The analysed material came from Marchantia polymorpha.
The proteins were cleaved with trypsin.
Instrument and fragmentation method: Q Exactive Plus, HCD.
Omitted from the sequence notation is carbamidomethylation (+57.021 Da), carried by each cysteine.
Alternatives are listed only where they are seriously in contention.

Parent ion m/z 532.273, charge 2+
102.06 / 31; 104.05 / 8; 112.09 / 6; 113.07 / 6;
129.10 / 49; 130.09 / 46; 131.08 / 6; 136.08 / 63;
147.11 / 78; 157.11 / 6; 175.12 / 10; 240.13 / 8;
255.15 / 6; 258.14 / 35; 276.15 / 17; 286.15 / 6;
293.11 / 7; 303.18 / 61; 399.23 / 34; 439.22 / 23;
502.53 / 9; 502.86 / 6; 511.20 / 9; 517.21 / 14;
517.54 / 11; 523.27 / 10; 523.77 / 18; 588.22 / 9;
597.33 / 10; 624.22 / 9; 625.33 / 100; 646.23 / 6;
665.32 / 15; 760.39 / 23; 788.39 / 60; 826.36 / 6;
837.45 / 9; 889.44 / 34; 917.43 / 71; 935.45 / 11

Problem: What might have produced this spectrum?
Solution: RLEPEYEK [0.98]

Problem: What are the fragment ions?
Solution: 102.06 [immonium E], 112.09 [immonium R-NH3], 129.10 [y1-H2O], 130.09 [y1-NH3], 136.08 [immonium Y], 147.11 [y1], 240.13 [b4-NH3^2], 258.14 [y2-H2O], 276.15 [y2], 293.11 [EY internal], 399.23 [b3], 439.22 [y3], 523.27 [p-H2O^2], 597.33 [a5], 625.33 [b5], 665.32 [y5], 760.39 [a6], 788.39 [b6], 889.44 [a7], 917.43 [b7]

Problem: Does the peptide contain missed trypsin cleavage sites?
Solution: Uncut after R1; total 1.